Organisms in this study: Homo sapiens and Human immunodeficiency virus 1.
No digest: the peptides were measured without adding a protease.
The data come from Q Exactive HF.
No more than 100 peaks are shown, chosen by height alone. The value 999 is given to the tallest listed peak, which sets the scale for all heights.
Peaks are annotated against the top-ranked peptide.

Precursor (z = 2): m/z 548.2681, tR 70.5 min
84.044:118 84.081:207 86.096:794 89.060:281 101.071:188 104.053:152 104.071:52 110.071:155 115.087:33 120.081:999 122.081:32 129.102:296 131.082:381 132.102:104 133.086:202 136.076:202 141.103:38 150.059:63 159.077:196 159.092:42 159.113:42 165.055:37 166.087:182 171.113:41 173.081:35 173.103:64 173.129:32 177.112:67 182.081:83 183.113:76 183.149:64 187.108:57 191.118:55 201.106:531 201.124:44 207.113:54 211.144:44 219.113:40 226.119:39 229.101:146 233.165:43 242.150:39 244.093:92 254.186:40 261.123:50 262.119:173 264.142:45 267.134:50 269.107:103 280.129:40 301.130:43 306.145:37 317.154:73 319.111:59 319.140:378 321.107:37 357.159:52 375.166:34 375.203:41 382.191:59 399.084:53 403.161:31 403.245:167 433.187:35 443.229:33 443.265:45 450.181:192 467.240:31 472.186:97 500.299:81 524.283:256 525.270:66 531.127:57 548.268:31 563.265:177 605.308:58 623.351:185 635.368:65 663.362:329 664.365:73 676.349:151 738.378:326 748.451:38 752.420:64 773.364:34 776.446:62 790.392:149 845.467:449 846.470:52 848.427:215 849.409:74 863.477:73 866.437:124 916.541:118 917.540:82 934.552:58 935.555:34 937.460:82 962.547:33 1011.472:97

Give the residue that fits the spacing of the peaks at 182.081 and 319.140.
gap=137.059; residue=histidine (H); residue mass=137.059

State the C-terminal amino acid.
Tyrosine, i.e. Y.

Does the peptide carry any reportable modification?
None to report.

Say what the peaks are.
182.081 y1 +Y | 319.140 y2 +H | 450.181 y3 +M | 563.265 y4 +L | 676.349 y5 +L | 790.392 y6 +N | 937.460 y7 +F | 159.077 b2 +SA | 306.145 b3 +F | 301.130 y2-H2O | 773.364 y6-NH3 | 403.161 b4-NH3 | 131.082 a2 | 548.268 prec^2 | 375.203 internal FNL | 382.191 internal LMH | 86.096 imm L/I | 104.053 imm M | 110.071 imm H | 120.081 imm F | 136.076 imm Y

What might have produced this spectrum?
SAFNLLMHY (99%)

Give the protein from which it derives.
Transcription factor 7 (TCF7, P36402, Homo sapiens), residues 123 to 131.

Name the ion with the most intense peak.
The peak at m/z 120.081 is imm F: the immonium ion of phenylalanine.

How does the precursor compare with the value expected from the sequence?
Calculated m/z: 548.2682; error: -0.2 ppm.

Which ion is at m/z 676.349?
At m/z 676.349 the ion is y5, which denotes the last 5 residues (LLMHY), charge 1+.